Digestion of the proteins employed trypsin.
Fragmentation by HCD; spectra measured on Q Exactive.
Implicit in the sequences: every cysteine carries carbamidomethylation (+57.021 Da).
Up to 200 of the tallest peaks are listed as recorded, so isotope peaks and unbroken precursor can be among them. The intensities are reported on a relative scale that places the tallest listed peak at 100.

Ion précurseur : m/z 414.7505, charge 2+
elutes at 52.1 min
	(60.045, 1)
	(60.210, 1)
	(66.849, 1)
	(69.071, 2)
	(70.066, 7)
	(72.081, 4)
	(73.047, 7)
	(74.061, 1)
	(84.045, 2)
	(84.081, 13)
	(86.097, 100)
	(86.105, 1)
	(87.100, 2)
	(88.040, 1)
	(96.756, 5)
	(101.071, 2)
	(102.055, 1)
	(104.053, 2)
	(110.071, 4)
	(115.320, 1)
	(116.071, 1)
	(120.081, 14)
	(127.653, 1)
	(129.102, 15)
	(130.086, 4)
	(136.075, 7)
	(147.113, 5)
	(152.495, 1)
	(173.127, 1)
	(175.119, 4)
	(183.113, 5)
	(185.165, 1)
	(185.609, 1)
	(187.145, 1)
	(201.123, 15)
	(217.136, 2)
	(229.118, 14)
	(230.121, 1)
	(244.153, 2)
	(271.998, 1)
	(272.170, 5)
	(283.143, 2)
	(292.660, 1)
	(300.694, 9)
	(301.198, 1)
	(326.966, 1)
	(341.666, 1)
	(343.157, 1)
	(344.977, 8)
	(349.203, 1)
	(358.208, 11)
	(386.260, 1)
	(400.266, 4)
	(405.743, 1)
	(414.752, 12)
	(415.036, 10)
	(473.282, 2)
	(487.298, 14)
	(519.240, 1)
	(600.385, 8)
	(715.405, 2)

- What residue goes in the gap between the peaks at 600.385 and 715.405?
  The gap amounts to 115.020; the matching residue is aspartate (D) at residue mass 115.027.

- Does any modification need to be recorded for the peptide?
  No modification to report.

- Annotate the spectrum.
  {"175.119": "y1", "272.170": "y2", "400.266": "y3", "487.298": "y4", "244.153": "y4++", "600.385": "y5", "300.694": "y5++", "715.405": "y6", "358.208": "y6++", "229.118": "b2", "349.203": "y6-H2O++", "201.123": "a2", "405.743": "p-H2O++", "414.752": "p++", "60.045": "imm S", "70.066": "imm P", "84.081": "imm K-NH3", "86.097": "imm L/I", "88.040": "imm D", "87.100": "imm L/I M+1", "230.121": "b2 M+1", "301.198": "y5++ M+1"}

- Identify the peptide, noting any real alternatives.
  * IDLSKPR: 0.99

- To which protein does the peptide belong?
  Sidoreflexin (TRIADDRAFT_31298, B3S978, Trichoplax adhaerens), residues 23 to 29.

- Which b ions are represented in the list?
  b2.